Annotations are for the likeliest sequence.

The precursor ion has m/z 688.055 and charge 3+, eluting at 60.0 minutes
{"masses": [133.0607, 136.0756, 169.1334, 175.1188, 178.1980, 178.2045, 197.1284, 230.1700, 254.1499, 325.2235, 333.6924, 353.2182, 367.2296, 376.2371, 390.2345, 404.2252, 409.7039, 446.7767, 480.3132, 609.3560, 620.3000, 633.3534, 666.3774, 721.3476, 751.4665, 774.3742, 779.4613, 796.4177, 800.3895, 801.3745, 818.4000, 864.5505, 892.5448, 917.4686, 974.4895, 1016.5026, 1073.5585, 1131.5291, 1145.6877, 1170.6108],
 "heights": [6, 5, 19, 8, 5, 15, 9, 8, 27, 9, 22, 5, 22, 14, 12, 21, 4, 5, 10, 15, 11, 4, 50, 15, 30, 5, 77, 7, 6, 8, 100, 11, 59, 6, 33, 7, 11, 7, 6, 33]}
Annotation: internal PV-CO 169.1334, y1 175.1188, internal PV 197.1284, tag ion 230.1700, internal PVG 254.1499, b4++ 333.6924, internal PVGV 353.2182, b1 367.2296, b5++ 390.2345, y3 404.2252, y7++ 409.7039, b6++ 446.7767, b2 480.3132, b3 609.3560, y5 620.3000, b4 666.3774, y6 721.3476, a5 751.4665, b5 779.4613, y7-H2O 800.3895, y7-NH3 801.3745, y7 818.4000, a6 864.5505, b6 892.5448, y8 917.4686, y9 974.4895, y10 1073.5585, b9 1145.6877, y11 1170.6108
Match: [+229.1629]-HLEGLLPVGVPTTDTQR
Confidence: near certain
Modified residues: a TMT 6/10/11-plex tag on the N-terminus | Molecular formula: C88[13C]4H153N24[15N]O28 | Monoisotopic mass: 2061.1421 Da | Matched intensity: 89% | Species: Mus musculus | Observed mass: 2061.143 Da | Order taken from the database: T13-D14, T15-Q16

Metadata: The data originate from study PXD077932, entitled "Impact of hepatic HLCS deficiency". The biological source of the sample is Mus musculus. Conditions of this sample: run type: fraction series; material: liver; genotype: Hlcs floxed; time: 24 h fasted; tmt mix: eGFP-injected control and iCre-injected Hlcs liver knockout; fraction: 7. The protease here was trypsin. Mass spectrometer Orbitrap Fusion Lumos, fragmentation HCD.